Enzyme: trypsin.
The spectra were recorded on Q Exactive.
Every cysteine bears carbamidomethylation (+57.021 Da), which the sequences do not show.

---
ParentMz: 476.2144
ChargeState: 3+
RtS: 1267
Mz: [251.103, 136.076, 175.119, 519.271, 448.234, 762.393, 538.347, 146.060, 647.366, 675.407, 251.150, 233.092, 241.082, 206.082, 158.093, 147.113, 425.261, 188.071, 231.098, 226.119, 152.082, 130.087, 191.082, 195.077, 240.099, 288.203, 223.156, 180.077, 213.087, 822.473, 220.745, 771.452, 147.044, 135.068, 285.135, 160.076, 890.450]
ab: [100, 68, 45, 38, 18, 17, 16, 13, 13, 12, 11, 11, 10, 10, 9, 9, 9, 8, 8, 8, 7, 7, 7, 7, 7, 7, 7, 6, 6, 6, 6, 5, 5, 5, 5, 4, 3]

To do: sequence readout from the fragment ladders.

Precursor neutral mass is 1425.621 Da (m/z 476.2144, charge state 3+).

Take water plus a proton (19.018) as the start and read the y series from the C-terminus:
y1 175.119: +156.101 = R
y2 288.203: +113.084 = L/I
y3 448.234: +160.031 = C(+57.02)
y4 519.271: +71.037 = A
y5 647.366: +128.095 = K
y6 762.393: +115.027 = D
y7 890.450: +128.057 = Q
Gap between the last y ion and the whole peptide (MH+): 536.18 = a gap, not read here

Reading, N- to C-terminus: [gap 536.18]QDKACLR (unresolved stretches are given as masses). L stands for leucine or isoleucine, which have the same mass.

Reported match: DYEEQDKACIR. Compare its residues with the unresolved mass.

- DYEE: calculated 536.175, observed 536.18
The peptide's calculated mass is 1425.619 Da.

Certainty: 99%
Annotation: 175.119: y(1)+, 288.203: y(2)+, 448.234: y(3)+, 519.271: y(4)+, 647.366: y(5)+, 762.393: y(6)+, 890.450: y(7)+, 158.093: y(1)-NH3+, 251.103: a(2)+, 136.076: imm Y